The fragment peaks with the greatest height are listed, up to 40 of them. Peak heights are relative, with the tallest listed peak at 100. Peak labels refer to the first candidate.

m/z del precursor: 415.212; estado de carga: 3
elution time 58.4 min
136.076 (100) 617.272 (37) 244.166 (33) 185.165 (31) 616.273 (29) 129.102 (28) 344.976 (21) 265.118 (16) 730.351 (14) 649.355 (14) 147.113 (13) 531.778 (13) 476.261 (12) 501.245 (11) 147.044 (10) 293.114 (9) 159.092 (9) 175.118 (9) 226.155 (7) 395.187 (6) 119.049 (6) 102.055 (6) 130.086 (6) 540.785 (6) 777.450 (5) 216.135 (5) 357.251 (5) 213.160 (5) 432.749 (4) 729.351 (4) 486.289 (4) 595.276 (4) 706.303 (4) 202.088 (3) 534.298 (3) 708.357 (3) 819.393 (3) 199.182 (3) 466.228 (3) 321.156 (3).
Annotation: 147.11: y1 +K, 244.17: y2 +P, 357.25: y3 +L, 486.29: y4 +E, 649.36: y5 +Y, 777.45: y6 +K, 432.75: y7 2+ +S, 476.26: y8 2+ +S, 540.79: y9 2+ +E, 293.11: b2 +YE, 595.28: b5 +SSK, 129.10: y1-H2O, 130.09: y1-NH3, 226.16: y2-H2O, 531.78: y9-H2O 2+, 265.12: a2, 216.14: int SK, 466.23: int SSKY, 102.06: E immonium, 136.08: Y immonium
Sequences that fit:
  YESSKYELPK (confidence 99%)
Modified residues: none; Theoretical neutral mass: 1242.6132 Da; Source protein: Protein CBP3, mitochondrial (CBP3, P21560); Protein positions: 81-90; Species: Saccharomyces cerevisiae; Order not shown by the fragments: none

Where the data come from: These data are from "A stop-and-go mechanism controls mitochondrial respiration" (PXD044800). The specimen is from Saccharomyces cerevisiae. Conditions of this sample: material: mitochondria. Digestion enzyme: trypsin. Instrument = Orbitrap Exploris 480.